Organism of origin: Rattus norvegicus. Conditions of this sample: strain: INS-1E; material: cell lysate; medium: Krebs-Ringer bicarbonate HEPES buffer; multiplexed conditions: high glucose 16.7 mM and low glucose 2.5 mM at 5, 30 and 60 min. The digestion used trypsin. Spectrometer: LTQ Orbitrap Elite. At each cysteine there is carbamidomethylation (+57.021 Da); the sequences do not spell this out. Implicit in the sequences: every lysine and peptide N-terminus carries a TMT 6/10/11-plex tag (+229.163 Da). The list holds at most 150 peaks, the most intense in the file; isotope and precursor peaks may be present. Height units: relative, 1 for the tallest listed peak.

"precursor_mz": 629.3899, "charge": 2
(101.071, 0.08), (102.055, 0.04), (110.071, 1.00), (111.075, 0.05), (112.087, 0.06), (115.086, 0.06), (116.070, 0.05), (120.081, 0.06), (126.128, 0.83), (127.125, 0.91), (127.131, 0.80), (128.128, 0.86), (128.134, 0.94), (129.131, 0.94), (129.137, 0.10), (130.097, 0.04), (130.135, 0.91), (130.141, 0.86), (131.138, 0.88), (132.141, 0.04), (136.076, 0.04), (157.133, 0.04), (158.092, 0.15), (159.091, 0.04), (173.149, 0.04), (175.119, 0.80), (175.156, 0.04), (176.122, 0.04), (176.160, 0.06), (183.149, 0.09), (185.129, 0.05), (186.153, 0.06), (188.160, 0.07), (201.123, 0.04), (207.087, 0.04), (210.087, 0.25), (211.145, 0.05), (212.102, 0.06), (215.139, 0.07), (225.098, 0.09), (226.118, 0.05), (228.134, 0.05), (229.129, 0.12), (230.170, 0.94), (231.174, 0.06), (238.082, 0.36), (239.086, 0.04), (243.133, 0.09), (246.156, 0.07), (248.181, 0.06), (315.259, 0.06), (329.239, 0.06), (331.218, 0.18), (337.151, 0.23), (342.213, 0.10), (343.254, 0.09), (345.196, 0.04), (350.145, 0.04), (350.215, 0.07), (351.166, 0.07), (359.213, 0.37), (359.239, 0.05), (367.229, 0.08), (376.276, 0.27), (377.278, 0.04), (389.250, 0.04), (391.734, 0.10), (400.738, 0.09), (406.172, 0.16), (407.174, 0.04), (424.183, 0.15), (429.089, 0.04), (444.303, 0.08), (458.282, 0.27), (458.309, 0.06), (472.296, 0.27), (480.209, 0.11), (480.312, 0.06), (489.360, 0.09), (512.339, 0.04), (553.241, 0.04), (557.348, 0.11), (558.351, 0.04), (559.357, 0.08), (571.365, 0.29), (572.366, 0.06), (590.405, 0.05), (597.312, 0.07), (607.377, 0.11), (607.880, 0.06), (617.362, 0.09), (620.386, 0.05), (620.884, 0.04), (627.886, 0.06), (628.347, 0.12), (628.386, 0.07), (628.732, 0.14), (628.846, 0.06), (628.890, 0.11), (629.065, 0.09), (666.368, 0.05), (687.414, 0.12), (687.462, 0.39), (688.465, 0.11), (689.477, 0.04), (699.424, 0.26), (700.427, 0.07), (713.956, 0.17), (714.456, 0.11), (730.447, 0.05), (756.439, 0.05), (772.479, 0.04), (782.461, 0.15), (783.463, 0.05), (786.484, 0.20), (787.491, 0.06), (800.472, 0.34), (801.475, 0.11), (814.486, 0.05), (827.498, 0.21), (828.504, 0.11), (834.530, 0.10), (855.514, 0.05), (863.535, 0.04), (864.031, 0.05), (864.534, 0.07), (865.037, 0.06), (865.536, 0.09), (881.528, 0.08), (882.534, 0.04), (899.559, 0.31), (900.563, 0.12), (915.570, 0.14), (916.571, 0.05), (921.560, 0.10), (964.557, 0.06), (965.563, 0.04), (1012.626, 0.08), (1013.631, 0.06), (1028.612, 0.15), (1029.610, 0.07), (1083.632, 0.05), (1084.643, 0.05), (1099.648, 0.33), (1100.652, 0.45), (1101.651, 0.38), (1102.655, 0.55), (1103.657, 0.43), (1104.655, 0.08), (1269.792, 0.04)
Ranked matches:
#1 ELVQTVLAR, 99%
Mods: only the fixed ones
Error: -0.2 ppm
Share of listed intensity explained: 56%
Backbone bonds with an ion: 8 of 8
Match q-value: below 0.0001
Protein match: AP complex subunit sigma (Ap1s2, A0A8I5ZVG9)
Residues whose order the peaks leave open: none
Peaks accounted for: Imm-Q (101.071); Imm-E (102.055); Imm-R-NH3 (112.087); tag reporter (126.128); tag reporter (127.125); tag reporter (127.131); tag reporter (128.128); tag reporter (128.134); tag reporter (129.131); tag reporter (129.137); tag reporter (130.135); tag reporter (130.141); tag reporter (131.138); tag reporter 13C (132.141); y1-NH3 (158.092); y1 (175.119); y1 13C (176.122); y2-NH3 (229.129); whole tag (230.170); whole tag 13C (231.174); y2 (246.156); a1 (331.218); y3-NH3 (342.213); b1 (359.213); y3 (359.239); a2 (444.303); y4 (458.309); b2 (472.296); y5 (559.357); b3 (571.365); b3 13C (572.366); parent-H2O(2+) (620.386); parent-H2O(2+) 13C (620.884); y6 (687.414); b4 (699.424); b4 13C (700.427); a5 (772.479); b5-H2O (782.461); b5-H2O 13C (783.463); y7 (786.484); y7 13C (787.491); b5 (800.472); b5 13C (801.475); b6-H2O (881.528); b6-H2O 13C (882.534); y8 (899.559); y8 13C (900.563); b7 (1012.626); b7 13C (1013.631)